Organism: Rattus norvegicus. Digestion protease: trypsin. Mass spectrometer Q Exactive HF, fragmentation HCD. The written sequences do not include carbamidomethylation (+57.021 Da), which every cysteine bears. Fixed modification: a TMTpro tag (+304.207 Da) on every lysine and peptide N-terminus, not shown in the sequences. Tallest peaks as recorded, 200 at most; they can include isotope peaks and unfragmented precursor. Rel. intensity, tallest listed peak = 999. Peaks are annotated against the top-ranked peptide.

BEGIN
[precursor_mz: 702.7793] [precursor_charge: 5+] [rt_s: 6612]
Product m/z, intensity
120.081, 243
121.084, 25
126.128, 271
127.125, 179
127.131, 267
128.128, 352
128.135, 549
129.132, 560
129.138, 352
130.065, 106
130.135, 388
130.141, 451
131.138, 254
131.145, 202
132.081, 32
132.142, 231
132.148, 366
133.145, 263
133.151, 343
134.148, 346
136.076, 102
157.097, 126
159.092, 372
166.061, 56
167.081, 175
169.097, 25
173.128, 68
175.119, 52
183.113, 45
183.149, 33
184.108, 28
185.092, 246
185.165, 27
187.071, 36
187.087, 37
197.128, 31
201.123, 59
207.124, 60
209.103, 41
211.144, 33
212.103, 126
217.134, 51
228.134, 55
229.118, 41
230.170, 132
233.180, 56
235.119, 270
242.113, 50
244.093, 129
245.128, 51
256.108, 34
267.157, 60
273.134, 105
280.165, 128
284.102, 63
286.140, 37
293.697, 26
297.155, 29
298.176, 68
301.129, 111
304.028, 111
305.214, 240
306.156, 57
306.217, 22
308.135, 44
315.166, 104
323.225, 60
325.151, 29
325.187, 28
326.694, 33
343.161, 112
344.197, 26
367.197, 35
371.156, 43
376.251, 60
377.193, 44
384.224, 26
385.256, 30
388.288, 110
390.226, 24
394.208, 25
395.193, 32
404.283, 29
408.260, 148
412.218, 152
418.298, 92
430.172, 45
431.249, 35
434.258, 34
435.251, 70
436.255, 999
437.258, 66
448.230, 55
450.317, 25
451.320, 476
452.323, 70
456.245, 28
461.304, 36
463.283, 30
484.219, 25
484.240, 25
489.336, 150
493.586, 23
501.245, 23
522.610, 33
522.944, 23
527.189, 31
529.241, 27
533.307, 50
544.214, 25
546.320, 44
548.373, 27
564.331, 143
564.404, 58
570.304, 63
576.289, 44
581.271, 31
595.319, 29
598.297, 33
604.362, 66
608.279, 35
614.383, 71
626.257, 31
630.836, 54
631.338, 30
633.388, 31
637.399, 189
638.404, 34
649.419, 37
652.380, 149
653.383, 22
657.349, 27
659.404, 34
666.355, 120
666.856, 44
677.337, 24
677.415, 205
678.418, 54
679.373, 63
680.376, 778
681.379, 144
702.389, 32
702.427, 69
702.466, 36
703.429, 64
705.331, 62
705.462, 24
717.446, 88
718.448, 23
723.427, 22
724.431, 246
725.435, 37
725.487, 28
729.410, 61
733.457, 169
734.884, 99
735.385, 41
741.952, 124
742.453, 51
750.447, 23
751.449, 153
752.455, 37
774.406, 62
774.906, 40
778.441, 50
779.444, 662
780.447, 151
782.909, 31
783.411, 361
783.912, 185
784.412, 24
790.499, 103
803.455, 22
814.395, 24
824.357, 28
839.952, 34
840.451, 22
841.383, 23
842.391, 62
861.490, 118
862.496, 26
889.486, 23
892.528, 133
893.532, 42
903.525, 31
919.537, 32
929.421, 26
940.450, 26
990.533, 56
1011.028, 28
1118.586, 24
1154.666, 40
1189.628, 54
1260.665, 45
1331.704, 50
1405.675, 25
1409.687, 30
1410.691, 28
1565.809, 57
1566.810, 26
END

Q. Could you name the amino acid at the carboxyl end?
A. Lysine, symbol K.

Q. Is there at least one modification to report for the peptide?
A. None to report.

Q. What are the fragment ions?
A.
451.320 y1+
637.399 y2+
724.431 y3+
861.490 y4+
431.249 y4++
990.533 y5+
1118.586 y6+
1189.628 y7+
595.319 y7++
1260.665 y8+
630.836 y8++
1331.704 y9+
666.355 y9++
734.884 y10++
1565.809 y11+
783.411 y11++
522.610 y11+++
839.952 y12++
889.486 y13++
1011.028 y16++
436.255 b1+
533.307 b2+
680.376 b3+
779.444 b4+
892.528 b5+
657.349 y9-H2O++
408.260 a1+
652.380 a3+
751.449 a4+
157.097 internal PS-CO
167.081 internal PS-H2O
173.128 internal SI-CO
183.113 internal SI-H2O
183.149 internal IP-CO
185.092 internal PS
187.071 internal GE
201.123 internal SI
207.124 internal PH-CO
209.103 internal HA
211.144 internal IP
217.134 internal PF-CO
228.134 internal IN
229.118 internal EV
235.119 internal PH
244.093 internal GGE
245.128 internal PF
273.134 internal NW-CO
280.165 internal IPS-H2O
286.140 internal GEV
297.155 internal SIN-H2O
298.176 internal IPS
301.129 internal NW
306.156 internal PHA
315.166 internal SIN
343.161 internal GGEV
344.197 internal PFV
377.193 internal PHAA
412.218 internal PSIN
430.172 internal WGGE
448.230 internal PHAAA
501.245 internal SINW
576.289 internal PHAAAQ
598.297 internal PSINW
120.081 imm(F)
159.092 imm(W)
305.214 intact tag
126.128 reporter
127.125 reporter
127.131 reporter
128.128 reporter
128.135 reporter
129.132 reporter
129.138 reporter
130.135 reporter
130.141 reporter
131.138 reporter
131.145 reporter
132.142 reporter
132.148 reporter
133.145 reporter
133.151 reporter
134.148 reporter
121.084 imm(F) M+1
306.217 intact tag M+1
437.258 b1+ M+1
452.323 y1+ M+1
522.944 y11+++ M+1
631.338 y8++ M+1
638.404 y2+ M+1
653.383 a3+ M+1
666.856 y9++ M+1
681.379 b3+ M+1
725.435 y3+ M+1
735.385 y10++ M+1
752.455 a4+ M+1
780.447 b4+ M+1
783.912 y11++ M+1
784.412 y11++ M+2
840.451 y12++ M+1
862.496 y4+ M+1
893.532 b5+ M+1
1566.810 y11+ M+1

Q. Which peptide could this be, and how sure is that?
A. MPFVIPSINWGGEVIPHAAAQEHSWK - 99%